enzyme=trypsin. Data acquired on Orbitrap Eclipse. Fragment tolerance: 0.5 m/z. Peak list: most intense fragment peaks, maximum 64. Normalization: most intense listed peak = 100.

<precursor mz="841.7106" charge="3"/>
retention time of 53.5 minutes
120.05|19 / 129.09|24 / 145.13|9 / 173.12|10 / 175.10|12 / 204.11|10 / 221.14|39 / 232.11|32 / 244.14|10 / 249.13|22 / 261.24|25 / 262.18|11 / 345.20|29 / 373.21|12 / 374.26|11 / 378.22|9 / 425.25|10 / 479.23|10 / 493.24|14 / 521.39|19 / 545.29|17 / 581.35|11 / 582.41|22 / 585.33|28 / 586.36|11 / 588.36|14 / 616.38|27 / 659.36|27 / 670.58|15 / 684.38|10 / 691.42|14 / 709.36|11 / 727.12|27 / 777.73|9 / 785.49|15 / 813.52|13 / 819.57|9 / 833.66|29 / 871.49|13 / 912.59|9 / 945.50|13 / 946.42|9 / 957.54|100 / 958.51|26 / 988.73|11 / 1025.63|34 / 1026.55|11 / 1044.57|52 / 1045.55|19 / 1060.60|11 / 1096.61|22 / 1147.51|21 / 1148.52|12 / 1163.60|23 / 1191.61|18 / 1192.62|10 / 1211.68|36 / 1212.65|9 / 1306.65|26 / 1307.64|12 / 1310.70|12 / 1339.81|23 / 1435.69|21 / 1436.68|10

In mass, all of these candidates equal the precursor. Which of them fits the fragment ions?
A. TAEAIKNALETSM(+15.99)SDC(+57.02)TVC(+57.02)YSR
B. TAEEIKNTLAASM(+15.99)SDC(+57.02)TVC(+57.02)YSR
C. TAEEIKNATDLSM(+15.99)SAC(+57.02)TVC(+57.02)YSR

A (TAEAIKNALETSM(+15.99)SDC(+57.02)TVC(+57.02)YSR). A count of matched b and y ions gives 15 for A, 13 for B and 11 for C.

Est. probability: 0.99
Peak identities: 1211.68 -> y21(2+) | 345.20 -> a4 | 585.33 -> y4 | 1147.51 -> y9 | 521.39 -> b10(2+) | 785.49 -> y6 | 691.42 -> y11(2+) | 945.50 -> y7 | 175.10 -> y1 | 1148.52 -> y9 M+1 | 373.21 -> b4 | 1060.60 -> y8 | 586.36 -> y4 M+1 | 684.38 -> y5 | 173.12 -> b2 | 425.25 -> y3 | 145.13 -> a2 | 912.59 -> b9 | 946.42 -> y7 M+1